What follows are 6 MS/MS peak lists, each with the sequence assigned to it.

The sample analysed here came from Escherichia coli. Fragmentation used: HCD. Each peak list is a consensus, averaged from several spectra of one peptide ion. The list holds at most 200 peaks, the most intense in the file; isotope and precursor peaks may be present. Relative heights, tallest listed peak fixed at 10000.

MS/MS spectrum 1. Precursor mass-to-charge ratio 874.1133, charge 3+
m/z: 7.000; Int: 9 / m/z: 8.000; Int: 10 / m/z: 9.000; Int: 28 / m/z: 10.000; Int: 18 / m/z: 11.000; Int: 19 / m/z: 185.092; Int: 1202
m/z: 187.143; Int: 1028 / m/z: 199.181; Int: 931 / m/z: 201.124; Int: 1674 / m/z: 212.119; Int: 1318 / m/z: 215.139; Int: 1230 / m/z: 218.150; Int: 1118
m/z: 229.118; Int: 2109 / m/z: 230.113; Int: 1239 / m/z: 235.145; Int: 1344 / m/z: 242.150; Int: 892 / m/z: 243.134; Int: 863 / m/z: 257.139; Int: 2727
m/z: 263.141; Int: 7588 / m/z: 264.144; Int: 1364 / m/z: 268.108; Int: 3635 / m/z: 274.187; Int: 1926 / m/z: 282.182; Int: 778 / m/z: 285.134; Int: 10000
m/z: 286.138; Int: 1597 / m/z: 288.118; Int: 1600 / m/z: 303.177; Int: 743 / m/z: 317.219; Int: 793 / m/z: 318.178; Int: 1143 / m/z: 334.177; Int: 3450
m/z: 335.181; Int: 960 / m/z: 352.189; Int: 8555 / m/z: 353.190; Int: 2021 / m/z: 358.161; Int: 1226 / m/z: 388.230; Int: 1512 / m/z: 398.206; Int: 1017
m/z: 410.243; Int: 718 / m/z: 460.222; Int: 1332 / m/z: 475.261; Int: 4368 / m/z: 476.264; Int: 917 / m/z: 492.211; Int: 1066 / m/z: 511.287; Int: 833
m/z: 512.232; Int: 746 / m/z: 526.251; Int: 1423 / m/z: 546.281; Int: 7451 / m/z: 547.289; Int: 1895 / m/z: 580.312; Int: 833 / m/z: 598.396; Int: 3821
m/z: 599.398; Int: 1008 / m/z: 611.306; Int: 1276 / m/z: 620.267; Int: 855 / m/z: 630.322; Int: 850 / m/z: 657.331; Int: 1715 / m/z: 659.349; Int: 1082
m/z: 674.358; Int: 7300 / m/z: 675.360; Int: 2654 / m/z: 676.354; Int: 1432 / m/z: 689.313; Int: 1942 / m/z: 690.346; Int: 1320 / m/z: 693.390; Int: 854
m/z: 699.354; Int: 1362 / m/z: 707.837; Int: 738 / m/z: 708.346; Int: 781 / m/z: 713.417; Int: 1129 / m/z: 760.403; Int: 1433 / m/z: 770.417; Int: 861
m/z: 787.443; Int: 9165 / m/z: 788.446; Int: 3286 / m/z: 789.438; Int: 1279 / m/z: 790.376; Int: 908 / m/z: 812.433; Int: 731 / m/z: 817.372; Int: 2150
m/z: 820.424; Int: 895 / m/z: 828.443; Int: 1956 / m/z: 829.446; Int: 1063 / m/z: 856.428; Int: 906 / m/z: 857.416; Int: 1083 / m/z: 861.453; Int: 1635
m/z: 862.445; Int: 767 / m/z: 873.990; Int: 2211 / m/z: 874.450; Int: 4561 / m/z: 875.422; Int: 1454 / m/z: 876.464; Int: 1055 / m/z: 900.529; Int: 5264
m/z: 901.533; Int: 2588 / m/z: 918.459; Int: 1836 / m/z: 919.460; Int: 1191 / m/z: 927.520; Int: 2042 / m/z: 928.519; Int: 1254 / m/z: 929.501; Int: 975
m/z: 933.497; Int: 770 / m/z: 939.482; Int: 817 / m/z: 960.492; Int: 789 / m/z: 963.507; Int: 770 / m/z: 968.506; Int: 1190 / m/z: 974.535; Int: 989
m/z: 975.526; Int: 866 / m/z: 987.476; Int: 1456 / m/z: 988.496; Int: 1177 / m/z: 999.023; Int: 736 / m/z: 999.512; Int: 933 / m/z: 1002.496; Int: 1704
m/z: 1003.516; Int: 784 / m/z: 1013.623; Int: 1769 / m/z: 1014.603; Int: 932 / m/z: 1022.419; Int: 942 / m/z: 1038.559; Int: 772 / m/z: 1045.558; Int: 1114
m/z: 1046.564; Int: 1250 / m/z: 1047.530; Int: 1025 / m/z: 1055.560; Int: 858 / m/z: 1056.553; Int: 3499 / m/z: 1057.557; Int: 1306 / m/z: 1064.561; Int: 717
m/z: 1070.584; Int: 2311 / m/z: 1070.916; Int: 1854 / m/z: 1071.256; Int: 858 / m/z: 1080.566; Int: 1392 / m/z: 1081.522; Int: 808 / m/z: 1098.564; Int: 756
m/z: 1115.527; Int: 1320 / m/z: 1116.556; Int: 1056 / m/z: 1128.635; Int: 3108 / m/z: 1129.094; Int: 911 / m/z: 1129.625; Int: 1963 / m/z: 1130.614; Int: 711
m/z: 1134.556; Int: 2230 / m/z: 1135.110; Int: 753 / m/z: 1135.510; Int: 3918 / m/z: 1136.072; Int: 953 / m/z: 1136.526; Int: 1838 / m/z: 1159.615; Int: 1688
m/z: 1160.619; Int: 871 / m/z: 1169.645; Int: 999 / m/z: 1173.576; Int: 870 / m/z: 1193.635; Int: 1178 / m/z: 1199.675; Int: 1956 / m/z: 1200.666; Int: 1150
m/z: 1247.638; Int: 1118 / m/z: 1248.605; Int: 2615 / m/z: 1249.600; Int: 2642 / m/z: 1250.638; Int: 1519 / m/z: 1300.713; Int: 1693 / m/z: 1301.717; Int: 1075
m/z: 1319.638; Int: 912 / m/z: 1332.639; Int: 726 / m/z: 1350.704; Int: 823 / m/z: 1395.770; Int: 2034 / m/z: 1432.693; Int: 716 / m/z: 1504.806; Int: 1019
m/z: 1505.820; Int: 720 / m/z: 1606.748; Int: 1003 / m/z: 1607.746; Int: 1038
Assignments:
ion	m/z
a2+	201.124
b2+	229.118
y2+	274.187
int(TAD)	288.118
b3+	358.161
y3+	388.230
int(PAYQ)	460.222
y4+	475.261
y4+ isotope	476.264
b5+	526.251
int(PAYQGL)	630.322
y6-NH3+	657.331
y6+	674.358
y6+ isotope	675.360
y6+ 2nd isotope	676.354
b6+	689.313
y7-NH3+	770.417
y7+	787.443
y7+ isotope	788.446
y7+ 2nd isotope	789.438
b7+	817.372
y8+	900.529
y8+ isotope	901.533
b9+	987.476
b9+ isotope	988.496
y10+	1128.635
y10+ isotope	1129.625
y10+ 2nd isotope	1130.614
y11+	1199.675
y11+ isotope	1200.666
y12+	1300.713
y12+ isotope	1301.717
y14+	1504.806
y14+ isotope	1505.820
Plausible peptides:
1. IDEPAYQGLQ[Deamidated]GFTADILLQASNVR | 95%
Theoretical neutral mass: 2619.3180 Da | Bonds covered: 16 of 23

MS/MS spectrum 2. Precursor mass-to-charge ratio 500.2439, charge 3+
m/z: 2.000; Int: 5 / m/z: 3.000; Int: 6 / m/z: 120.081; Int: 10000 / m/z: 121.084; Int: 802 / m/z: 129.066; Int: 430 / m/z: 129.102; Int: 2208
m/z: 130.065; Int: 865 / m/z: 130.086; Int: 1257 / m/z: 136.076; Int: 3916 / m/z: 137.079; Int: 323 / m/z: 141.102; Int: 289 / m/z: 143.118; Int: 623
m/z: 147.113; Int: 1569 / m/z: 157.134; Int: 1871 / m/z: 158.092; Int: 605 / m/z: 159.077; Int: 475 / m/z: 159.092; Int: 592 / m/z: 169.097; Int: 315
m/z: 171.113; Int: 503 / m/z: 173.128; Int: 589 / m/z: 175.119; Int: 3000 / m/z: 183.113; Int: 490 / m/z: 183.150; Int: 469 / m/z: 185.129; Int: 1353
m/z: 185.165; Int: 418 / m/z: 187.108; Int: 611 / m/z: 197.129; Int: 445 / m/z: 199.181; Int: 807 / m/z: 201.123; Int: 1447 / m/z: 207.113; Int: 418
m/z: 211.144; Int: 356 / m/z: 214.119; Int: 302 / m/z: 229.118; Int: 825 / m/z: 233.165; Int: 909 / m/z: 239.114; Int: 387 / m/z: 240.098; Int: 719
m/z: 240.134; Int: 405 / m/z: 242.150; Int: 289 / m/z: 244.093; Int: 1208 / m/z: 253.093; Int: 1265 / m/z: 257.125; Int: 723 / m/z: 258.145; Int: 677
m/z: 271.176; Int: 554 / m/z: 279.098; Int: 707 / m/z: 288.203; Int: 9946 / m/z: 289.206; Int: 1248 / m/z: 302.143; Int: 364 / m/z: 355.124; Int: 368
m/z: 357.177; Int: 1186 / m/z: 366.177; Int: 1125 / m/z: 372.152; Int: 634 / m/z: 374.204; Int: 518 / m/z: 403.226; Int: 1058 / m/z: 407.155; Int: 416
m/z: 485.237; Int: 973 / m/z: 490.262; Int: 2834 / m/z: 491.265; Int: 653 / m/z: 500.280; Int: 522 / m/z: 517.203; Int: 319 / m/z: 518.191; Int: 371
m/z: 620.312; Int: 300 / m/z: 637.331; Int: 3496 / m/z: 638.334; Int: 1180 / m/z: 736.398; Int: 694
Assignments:
ion	m/z
immonium F	120.081
immonium F isotope	121.084
immonium Y	136.076
immonium Y isotope	137.079
y1-NH3+	158.092
y1+	175.119
a2+	201.123
b2+	229.118
int(DQ)	244.093
int(QQ)	257.125
y2-NH3+	271.176
int(YD)	279.098
y2+	288.203
y2+ isotope	289.206
b3+	357.177
int(DQQ)	372.152
y3+	403.226
int(QYD)	407.155
b4+	485.237
y4+	490.262
y4+ isotope	491.265
y5+	637.331
y5+ isotope	638.334
y6+	736.398
Plausible peptides:
1. IDQQYDVFSDIR | 99%
Theoretical neutral mass: 1497.7100 Da | Bonds covered: 9 of 11

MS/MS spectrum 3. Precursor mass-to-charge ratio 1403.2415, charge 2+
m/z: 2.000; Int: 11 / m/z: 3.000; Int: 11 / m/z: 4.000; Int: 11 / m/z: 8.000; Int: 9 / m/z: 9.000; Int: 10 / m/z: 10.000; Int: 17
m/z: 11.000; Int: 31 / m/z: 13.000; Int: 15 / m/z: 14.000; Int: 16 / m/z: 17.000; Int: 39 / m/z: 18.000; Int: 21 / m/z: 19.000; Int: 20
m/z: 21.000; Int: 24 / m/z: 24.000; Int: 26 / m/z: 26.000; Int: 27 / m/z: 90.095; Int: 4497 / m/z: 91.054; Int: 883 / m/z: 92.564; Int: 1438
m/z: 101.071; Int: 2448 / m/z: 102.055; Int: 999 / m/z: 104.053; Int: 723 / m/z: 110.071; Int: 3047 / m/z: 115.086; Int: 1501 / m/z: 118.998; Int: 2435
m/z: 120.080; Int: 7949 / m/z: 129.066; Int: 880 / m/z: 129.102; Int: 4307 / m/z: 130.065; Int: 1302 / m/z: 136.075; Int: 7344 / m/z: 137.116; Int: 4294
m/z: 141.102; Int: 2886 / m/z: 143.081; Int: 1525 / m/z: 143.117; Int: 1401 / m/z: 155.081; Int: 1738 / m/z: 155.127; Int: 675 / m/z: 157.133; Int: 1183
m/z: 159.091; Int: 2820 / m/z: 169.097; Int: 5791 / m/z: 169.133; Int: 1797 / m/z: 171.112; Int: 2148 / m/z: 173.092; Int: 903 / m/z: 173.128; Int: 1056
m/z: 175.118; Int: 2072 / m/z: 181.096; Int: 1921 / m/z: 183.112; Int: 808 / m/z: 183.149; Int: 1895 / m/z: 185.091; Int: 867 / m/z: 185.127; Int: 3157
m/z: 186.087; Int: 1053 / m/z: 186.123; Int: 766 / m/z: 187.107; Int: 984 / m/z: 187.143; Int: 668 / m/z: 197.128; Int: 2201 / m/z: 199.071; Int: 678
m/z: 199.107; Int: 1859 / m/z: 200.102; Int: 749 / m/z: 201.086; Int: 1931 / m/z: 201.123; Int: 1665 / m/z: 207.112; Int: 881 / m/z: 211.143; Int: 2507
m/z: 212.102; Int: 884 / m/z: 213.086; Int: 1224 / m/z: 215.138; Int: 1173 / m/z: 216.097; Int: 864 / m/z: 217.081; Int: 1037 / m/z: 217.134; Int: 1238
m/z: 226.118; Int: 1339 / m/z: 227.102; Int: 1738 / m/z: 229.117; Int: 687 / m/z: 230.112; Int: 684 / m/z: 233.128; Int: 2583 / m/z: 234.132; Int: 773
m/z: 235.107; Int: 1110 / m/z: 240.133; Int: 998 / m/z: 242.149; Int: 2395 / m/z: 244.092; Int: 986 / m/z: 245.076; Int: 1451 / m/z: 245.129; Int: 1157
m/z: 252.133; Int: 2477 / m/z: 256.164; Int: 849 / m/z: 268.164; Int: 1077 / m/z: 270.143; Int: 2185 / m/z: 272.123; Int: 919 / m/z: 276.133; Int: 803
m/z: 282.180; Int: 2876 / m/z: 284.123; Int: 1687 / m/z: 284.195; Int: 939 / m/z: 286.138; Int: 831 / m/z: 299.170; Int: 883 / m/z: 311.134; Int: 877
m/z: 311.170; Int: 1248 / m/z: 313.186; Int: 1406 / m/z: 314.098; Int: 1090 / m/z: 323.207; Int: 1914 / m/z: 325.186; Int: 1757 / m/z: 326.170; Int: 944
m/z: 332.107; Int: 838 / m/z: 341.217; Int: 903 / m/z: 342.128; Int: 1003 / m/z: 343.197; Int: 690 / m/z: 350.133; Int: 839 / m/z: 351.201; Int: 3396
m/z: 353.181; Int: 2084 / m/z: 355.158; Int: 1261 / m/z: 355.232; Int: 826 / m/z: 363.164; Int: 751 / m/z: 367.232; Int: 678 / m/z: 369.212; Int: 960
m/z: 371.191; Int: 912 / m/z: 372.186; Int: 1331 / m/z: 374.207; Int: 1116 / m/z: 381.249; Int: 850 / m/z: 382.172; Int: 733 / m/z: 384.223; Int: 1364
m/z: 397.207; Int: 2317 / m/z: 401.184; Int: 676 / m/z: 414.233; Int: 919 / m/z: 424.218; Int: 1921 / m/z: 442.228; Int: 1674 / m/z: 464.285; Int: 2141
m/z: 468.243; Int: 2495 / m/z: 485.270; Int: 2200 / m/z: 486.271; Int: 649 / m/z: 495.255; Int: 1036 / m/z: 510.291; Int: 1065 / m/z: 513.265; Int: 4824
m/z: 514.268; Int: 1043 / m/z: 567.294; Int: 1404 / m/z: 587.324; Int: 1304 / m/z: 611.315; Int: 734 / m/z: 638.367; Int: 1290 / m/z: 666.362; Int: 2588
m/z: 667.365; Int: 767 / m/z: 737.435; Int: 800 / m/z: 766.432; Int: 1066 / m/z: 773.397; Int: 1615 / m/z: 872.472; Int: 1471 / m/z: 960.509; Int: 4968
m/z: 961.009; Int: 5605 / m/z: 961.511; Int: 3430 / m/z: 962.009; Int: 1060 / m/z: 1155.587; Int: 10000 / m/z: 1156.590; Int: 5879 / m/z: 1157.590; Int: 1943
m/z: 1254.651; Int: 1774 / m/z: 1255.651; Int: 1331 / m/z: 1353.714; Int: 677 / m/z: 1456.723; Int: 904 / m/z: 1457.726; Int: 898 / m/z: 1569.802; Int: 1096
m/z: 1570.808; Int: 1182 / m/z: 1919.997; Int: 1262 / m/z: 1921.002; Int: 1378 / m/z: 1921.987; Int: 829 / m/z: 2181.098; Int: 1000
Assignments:
ion	m/z
immonium Q	101.071
immonium E	102.055
immonium Y	136.075
a2+	157.133
immonium W	159.091
y1+	175.118
b2+	185.127
int(GGA)	186.087
int(GAL)	242.149
int(PPG)	252.133
b3+	256.164
int(AAE)	272.123
int(ALP)	282.180
int(PGE)	284.123
int(GEV)	286.138
int(AVQ)	299.170
int(PPGV)	351.201
int(PGVL)	367.232
int(EGAL)	371.191
int(LPY)	374.207
a5+	414.233
b5-H2O+	424.218
b5+	442.228
int(PPGVL)	464.285
a6+	485.270
a6+ isotope	486.271
b6-H2O+	495.255
b6+	513.265
b6+ isotope	514.268
int(PPGVLC)	567.294
y6+	587.324
int(PYPPGV)	611.315
y7+	773.397
y8+	872.472
y19++	960.509
y19++ isotope	961.009
y19++ 2nd isotope	961.511
y19++ 3rd isotope	962.009
y11+	1155.587
y11+ isotope	1156.590
y11+ 2nd isotope	1157.590
y12+	1254.651
y12+ isotope	1255.651
y13+	1353.714
y14+	1456.723
y14+ isotope	1457.726
y15+	1569.802
y15+ isotope	1570.808
y19+	1919.997
y19+ isotope	1921.002
y19+ 2nd isotope	1921.987
Plausible peptides:
1. IAAEGALPYPPGVLCVVPGEVWGGAVQR | 90%
Theoretical neutral mass: 2804.4684 Da | Bonds covered: 14 of 27

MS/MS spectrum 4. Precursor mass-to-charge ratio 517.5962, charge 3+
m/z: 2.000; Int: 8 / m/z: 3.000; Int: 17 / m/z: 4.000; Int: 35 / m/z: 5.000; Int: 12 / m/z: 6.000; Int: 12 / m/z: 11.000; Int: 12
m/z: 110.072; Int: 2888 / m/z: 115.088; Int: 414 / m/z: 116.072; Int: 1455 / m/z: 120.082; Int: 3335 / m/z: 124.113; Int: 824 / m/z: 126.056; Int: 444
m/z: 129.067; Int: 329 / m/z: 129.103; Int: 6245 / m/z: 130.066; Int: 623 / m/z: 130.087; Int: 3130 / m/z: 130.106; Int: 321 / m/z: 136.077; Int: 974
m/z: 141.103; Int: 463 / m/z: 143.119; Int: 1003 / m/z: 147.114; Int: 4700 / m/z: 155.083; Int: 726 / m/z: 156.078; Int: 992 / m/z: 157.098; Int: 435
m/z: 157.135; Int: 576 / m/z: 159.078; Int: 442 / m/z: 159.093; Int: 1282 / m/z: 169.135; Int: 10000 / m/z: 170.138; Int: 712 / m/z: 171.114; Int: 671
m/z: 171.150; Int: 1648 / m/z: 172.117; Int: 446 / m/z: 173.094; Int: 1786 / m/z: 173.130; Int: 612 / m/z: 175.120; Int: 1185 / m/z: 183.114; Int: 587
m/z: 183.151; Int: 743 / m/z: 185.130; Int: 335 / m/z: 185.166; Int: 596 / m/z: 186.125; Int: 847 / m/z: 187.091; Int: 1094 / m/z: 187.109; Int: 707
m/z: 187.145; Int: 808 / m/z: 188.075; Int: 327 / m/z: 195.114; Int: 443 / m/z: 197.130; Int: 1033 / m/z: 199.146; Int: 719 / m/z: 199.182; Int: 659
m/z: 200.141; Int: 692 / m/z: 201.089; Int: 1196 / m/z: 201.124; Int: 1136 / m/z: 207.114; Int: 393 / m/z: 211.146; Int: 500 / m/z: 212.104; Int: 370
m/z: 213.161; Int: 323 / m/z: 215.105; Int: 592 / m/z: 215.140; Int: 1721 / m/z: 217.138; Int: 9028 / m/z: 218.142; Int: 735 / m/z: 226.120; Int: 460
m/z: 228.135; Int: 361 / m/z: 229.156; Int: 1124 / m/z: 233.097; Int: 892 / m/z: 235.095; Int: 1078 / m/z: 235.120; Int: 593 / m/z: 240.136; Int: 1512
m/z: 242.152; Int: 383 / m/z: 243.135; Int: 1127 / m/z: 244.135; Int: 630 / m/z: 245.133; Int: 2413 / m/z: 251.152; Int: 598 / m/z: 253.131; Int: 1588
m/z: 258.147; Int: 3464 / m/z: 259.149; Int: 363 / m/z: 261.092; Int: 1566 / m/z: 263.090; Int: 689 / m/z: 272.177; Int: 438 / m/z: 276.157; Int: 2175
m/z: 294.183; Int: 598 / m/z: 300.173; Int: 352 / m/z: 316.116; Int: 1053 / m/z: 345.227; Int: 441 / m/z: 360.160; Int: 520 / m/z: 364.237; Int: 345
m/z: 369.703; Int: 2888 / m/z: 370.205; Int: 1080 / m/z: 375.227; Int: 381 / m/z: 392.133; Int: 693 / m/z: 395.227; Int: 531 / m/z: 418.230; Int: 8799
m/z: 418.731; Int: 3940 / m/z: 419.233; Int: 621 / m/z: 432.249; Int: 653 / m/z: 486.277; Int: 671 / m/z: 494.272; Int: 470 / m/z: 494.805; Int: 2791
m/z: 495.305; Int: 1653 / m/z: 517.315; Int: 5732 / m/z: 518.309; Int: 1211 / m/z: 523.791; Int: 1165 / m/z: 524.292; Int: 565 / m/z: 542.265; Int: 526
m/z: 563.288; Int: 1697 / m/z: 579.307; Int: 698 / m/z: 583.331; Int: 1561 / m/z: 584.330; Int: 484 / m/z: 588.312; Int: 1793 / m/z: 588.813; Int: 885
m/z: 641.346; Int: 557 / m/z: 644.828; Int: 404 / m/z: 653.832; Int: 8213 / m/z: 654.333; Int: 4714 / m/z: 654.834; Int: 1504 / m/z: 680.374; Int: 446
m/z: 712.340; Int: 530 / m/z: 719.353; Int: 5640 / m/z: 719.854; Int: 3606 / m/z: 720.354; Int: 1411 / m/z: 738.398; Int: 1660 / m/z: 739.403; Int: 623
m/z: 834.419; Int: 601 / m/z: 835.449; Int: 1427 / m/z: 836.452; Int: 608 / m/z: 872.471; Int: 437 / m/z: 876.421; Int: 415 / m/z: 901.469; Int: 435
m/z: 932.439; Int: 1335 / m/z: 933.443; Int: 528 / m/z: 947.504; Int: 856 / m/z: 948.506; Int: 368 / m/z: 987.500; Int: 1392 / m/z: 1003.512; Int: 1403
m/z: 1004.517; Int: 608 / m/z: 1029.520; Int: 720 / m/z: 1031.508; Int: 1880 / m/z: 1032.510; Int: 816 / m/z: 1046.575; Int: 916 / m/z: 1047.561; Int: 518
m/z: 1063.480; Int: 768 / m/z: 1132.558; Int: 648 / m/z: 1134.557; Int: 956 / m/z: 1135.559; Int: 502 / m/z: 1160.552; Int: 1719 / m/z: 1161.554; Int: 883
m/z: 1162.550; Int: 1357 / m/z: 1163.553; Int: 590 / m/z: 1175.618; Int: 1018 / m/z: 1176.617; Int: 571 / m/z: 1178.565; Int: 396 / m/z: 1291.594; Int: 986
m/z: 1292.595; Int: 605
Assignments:
ion	m/z
y1-H2O+	129.103
y1-NH3+	130.087
y1-H2O+ isotope	130.106
y1+	147.114
a2+	217.138
a2+ isotope	218.142
b2+	245.133
y2-H2O+	258.147
y2-H2O+ isotope	259.149
y2+	276.157
int(MEV)	360.160
y3+	375.227
int(MME)	392.133
y4+	432.249
y9++	523.791
y9++ isotope	524.292
y5+	563.288
y10-H2O++	579.307
y10++	588.312
y10++ isotope	588.813
y11-H2O++	644.828
y11++	653.832
y11++ isotope	654.333
y11++ 2nd isotope	654.834
y12++	719.353
y12++ isotope	719.854
y12++ 2nd isotope	720.354
y7+	834.419
y8+	947.504
y8+ isotope	948.506
y9+	1046.575
y9+ isotope	1047.561
y10+	1175.618
y10+ isotope	1176.617
Plausible peptides:
1. IMMEVIRDMGVEK | 99%
Theoretical neutral mass: 1549.7666 Da | Bonds covered: 11 of 12

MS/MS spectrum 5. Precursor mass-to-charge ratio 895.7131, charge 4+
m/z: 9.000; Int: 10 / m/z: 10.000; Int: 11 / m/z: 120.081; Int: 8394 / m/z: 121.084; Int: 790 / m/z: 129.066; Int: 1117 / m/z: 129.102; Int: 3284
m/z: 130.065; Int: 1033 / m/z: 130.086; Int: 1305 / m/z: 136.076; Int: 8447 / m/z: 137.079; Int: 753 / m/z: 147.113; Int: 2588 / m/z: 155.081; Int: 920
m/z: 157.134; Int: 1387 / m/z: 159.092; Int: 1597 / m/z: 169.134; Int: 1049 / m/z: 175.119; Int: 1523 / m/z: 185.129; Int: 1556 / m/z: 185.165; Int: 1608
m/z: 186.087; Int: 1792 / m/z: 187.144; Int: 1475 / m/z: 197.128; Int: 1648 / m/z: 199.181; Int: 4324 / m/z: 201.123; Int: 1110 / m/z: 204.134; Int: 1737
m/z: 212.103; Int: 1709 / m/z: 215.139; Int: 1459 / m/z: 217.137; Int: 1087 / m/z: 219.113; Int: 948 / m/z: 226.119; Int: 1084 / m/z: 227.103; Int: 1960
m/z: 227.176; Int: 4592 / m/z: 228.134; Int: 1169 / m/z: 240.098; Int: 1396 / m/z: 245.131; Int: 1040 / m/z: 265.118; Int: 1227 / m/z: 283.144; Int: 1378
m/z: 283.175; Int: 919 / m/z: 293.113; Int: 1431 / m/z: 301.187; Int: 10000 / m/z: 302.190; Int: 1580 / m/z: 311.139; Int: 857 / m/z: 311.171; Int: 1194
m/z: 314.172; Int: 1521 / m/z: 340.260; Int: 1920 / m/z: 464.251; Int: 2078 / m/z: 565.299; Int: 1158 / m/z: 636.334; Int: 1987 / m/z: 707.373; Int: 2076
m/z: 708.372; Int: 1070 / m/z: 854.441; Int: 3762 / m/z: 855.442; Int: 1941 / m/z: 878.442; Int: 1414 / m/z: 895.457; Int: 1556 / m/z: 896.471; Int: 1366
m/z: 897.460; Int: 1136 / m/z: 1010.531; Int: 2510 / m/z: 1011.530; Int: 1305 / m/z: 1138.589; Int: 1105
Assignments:
ion	m/z
immonium F	120.081
immonium F isotope	121.084
y1-H2O+	129.102
y1-NH3+	130.086
immonium Y	136.076
immonium Y isotope	137.079
y1+	147.113
int(PG)	155.081
int(AL-CO)	157.134
int(AL)	185.129
int(QG)	186.087
a2+	199.181
int(SL)	201.123
y2+	204.134
int(LM-CO)	217.137
int(FA)	219.113
b2+	227.176
int(LM)	245.131
int(TY)	265.118
int(FY-CO)	283.144
y3-H2O+	283.175
int(YE)	293.113
y3+	301.187
y3+ isotope	302.190
int(FY)	311.139
int(EAL)	314.172
b3+	340.260
y4+	464.251
y5+	565.299
y6+	636.334
y7+	707.373
y7+ isotope	708.372
y8+	854.441
y8+ isotope	855.442
y10+	1010.531
y10+ isotope	1011.530
y11+	1138.589
Plausible peptides:
1. IILMNNEALGLVHQQQSLFYEQGVFAATYPGK | 90%
Theoretical neutral mass: 3578.8232 Da | Bonds covered: 12 of 31

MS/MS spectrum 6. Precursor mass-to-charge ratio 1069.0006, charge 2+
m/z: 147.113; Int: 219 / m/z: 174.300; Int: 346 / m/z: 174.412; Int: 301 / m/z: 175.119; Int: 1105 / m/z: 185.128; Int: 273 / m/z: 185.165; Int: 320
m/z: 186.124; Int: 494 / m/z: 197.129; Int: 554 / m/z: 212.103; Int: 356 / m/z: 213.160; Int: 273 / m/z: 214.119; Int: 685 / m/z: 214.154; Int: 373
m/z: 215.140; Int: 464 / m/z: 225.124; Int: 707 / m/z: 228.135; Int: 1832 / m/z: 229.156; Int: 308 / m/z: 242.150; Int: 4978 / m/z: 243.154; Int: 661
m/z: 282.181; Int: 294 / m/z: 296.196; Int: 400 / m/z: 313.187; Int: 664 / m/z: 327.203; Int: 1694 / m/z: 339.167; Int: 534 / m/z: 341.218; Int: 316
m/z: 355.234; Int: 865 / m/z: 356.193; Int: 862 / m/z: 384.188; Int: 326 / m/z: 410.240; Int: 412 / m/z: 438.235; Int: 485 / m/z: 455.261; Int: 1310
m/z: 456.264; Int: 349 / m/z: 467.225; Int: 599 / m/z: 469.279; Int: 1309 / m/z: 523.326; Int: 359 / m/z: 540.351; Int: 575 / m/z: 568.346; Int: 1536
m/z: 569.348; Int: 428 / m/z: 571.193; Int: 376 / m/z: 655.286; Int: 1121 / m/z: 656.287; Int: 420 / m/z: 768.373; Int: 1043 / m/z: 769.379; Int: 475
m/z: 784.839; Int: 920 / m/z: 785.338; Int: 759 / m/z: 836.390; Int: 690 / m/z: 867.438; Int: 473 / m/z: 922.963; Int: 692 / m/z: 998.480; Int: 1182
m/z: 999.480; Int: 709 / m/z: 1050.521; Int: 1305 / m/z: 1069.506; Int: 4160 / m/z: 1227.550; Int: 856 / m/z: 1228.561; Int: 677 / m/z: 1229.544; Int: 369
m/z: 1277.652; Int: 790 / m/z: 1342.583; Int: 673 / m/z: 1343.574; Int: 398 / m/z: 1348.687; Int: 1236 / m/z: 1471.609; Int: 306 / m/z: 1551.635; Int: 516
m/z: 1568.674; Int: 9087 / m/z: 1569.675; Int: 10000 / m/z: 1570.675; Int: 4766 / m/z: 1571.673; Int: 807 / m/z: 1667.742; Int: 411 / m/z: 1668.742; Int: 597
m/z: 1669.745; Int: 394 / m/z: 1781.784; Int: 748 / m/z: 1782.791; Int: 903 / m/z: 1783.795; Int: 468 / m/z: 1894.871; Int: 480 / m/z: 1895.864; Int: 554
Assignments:
ion	m/z
y1+	175.119
int(VL-CO)	185.165
int(VP)	197.129
int(VL)	213.160
a2+	214.154
b2-NH3+	225.124
b2+	242.150
b2+ isotope	243.154
b3+	355.234
y3+	467.225
int(PEDND)	571.193
y5+	655.286
y5+ isotope	656.287
y6+	768.373
y6+ isotope	769.379
y13++	784.839
y13++ isotope	785.338
y7+	867.438
y8+	998.480
y8+ isotope	999.480
y10+	1227.550
y10+ isotope	1228.561
y10+ 2nd isotope	1229.544
y11+	1342.583
y11+ isotope	1343.574
y12+	1471.609
y13-NH3+	1551.635
y13+	1568.674
y13+ isotope	1569.675
y13+ 2nd isotope	1570.675
y13+ 3rd isotope	1571.673
y14+	1667.742
y14+ isotope	1668.742
y14+ 2nd isotope	1669.745
Plausible peptides:
1. IQIN[Deamidated]VPEDNDMVLGMYER | 98%
Theoretical neutral mass: 2135.9867 Da | Bonds covered: 13 of 17